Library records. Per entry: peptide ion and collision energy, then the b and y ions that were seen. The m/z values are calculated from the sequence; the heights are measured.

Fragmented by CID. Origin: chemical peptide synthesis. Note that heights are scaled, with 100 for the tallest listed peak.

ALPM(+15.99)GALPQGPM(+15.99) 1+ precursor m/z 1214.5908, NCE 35
486.238 2 b5
545.239 100 y5
557.275 2 b6
658.323 10 y6
670.359 12 b7
767.412 1 b8
786.381 4 y8
895.471 19 b9
952.492 23 b10
1030.470 99 y10
1049.545 3 b11

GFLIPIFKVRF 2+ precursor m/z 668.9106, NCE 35
205.097 4 b2
318.181 31 b3
405.255 1 y6++
421.256 4 y3
431.265 5 b4
453.782 27 y7++
458.786 1 b8++
508.321 2 b9++
510.324 10 y8++
528.318 1 b5
549.351 3 y4
566.866 4 y9++
586.371 17 b10++
640.400 11 y10++
641.402 9 b6
696.419 5 y5
809.503 3 y6
906.556 100 y7
1019.640 5 y8
1132.724 1 y9
1171.735 1 b10

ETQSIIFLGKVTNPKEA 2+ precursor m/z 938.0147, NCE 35
359.156 9 b3
444.245 7 y4
446.188 10 b4
472.264 3 y9++
528.806 3 y10++
558.288 10 y5
559.272 13 b5
602.340 2 y11++
608.850 2 b11++
658.882 49 y12++
659.336 31 y6
715.424 53 y13++
716.396 18 b13++
758.404 8 y7
758.940 10 y14++
764.922 1 b14++
819.425 2 b7
822.970 4 y15++
828.970 5 b15++
873.493 100 y16++
886.499 7 y8
893.491 27 b16++
943.521 2 y9
989.530 2 b9
1056.605 1 y10
1117.625 6 b10
1216.694 7 b11
1316.757 27 y12
1317.741 10 b12
1429.841 42 y13
1516.873 8 y14
1644.932 3 y15
1656.932 1 b15